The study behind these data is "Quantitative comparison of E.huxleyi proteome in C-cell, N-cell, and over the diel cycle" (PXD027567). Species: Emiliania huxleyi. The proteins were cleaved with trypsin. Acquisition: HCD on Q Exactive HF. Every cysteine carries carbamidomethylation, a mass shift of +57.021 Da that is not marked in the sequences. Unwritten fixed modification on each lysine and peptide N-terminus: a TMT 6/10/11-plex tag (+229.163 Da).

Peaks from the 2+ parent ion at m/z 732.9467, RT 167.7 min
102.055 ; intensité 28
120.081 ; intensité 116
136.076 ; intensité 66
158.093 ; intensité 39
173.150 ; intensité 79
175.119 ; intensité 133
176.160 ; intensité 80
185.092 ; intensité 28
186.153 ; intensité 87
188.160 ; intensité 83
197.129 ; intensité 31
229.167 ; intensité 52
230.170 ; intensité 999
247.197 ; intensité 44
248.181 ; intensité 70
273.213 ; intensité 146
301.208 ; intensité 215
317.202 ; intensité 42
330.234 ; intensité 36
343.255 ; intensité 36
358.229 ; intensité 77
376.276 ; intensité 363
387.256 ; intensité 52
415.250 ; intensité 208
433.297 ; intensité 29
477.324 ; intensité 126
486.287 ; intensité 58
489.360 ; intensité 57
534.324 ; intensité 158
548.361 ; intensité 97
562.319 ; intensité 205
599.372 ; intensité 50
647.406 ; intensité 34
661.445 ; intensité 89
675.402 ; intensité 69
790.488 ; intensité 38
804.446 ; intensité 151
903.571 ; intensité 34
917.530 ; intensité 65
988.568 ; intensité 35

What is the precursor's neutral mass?
It is 1463.879 Da, since (m/z − 1.00728) × 2 gives that value.

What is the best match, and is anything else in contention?
#1 ANFIELATK	99%

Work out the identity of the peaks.
376.276 [y1]; 477.324 [y2]; 548.361 [y3]; 661.445 [y4]; 790.488 [y5]; 903.571 [y6]; 301.208 [b1]; 415.250 [b2]; 562.319 [b3]; 675.402 [b4]; 804.446 [b5]; 917.530 [b6]; 988.568 [b7]; 273.213 [a1]; 387.256 [a2]; 534.324 [a3]; 647.406 [a4]; 102.055 [E immonium]; 120.081 [F immonium]; 230.170 [tag ion]

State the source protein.
Uncharacterized protein (EHUX00137_LOCUS19681, A0A7S3WF24), residues 1323 to 1331.